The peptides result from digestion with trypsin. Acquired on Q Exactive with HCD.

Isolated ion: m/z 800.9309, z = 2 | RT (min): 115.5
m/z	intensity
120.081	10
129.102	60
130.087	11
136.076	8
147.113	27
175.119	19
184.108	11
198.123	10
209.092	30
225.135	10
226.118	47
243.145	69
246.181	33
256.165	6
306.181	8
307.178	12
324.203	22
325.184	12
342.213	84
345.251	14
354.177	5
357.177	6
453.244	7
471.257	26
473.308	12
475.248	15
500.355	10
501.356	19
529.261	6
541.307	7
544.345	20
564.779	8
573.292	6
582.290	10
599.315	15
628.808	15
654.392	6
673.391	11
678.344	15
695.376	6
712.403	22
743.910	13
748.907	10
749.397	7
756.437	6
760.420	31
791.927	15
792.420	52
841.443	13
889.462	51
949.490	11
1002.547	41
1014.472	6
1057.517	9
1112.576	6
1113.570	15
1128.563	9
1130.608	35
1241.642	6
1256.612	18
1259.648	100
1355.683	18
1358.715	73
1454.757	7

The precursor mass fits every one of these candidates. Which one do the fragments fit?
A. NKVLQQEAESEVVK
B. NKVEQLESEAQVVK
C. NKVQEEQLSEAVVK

(B)
Matched b and y ions stand at 13 for A, 28 for B and 15 for C.

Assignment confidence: 0.99
Peak labels: y1 = 147.11, y2 = 246.18, y3 = 345.25, y4 = 473.31, y5 = 544.35, y6 = 673.39, y7 = 760.42, y8 = 889.46, y9 = 1002.55, y10 = 1130.61, y11 = 1259.65, y12 = 1358.72, y13 2+ = 743.91, b2 = 243.15, b3 = 342.21, b4 = 471.26, b5 = 599.32, b6 = 712.40, b7 = 841.44, b9 = 1057.52, b9 2+ = 529.26, b10 = 1128.56, b10 2+ = 564.78, b11 = 1256.61, b11 2+ = 628.81, b12 = 1355.68, b12 2+ = 678.34, b13 = 1454.76, y1-H2O = 129.10, y1-NH3 = 130.09, y10-NH3 = 1113.57, y11-H2O = 1241.64, b2-H2O = 225.14, b2-NH3 = 226.12, b3-H2O = 324.20, b3-NH3 = 325.18, b4-H2O = 453.24, b5-NH3 = 582.29, b6-NH3 = 695.38, precursor-H2O 2+ = 791.93, precursor-NH3 2+ = 792.42, int VEQ = 357.18